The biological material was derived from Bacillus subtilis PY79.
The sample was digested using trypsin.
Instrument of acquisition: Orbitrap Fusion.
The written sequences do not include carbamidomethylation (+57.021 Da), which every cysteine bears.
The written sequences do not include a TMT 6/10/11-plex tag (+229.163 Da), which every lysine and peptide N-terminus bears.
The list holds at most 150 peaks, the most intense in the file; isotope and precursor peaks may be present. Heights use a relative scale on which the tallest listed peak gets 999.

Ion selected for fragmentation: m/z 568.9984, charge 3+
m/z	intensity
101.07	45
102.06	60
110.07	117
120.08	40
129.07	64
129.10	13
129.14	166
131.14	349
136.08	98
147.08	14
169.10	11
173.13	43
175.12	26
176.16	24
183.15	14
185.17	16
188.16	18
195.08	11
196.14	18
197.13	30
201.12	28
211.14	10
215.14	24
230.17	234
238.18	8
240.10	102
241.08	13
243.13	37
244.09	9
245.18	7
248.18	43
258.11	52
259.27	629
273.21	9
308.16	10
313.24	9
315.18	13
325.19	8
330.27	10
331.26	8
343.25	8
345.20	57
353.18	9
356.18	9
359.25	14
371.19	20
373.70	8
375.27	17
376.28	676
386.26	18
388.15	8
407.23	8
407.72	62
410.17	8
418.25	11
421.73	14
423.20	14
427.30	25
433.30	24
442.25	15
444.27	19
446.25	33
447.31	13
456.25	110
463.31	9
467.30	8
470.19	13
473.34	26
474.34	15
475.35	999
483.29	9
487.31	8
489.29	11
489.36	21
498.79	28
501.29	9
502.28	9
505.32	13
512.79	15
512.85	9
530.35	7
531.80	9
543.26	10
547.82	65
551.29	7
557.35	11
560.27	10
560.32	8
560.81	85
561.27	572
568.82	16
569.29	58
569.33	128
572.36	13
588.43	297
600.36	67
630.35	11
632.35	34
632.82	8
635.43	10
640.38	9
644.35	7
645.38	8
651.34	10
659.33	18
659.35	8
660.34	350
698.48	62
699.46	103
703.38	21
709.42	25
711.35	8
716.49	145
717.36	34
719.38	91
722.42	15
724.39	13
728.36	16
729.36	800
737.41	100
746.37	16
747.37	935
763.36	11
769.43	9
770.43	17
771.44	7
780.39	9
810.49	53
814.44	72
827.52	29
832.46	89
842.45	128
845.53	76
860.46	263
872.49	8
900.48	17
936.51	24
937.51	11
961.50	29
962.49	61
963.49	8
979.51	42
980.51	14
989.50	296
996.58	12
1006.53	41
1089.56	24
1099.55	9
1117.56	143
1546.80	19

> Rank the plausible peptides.
DTDVSIEQIVK [99%]

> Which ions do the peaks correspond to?
376.28 -> y1; 475.35 -> y2; 238.18 -> y2²⁺; 588.43 -> y3; 716.49 -> y4; 845.53 -> y5; 345.20 -> b1; 446.25 -> b2; 561.27 -> b3; 660.34 -> b4; 747.37 -> b5; 860.46 -> b6; 989.50 -> b7; 1117.56 -> b8; 359.25 -> y1-NH3; 698.48 -> y4-H2O; 699.46 -> y4-NH3; 827.52 -> y5-H2O; 543.26 -> b3-H2O; 729.36 -> b5-H2O; 842.45 -> b6-H2O; 1099.55 -> b8-H2O; 418.25 -> a2; 632.35 -> a4; 719.38 -> a5; 832.46 -> a6; 961.50 -> a7; 1089.56 -> a8; 173.13 -> internal-SI-CO; 201.12 -> internal-SI; 215.14 -> internal-IE-CO; 240.10 -> internal-EQ-H2O; 243.13 -> internal-IE; 258.11 -> internal-EQ; 353.18 -> internal-IEQ-H2O; 371.19 -> internal-IEQ; 101.07 -> imm(Q); 102.06 -> imm(E); 230.17 -> cleaved tag; 129.14 -> tag reporter; 131.14 -> tag reporter

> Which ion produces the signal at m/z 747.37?
The peak at m/z 747.37 is the ion b5, which here means the first 5 residues (DTDVS), charge 1+.

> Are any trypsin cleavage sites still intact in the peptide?
Zero missed sites.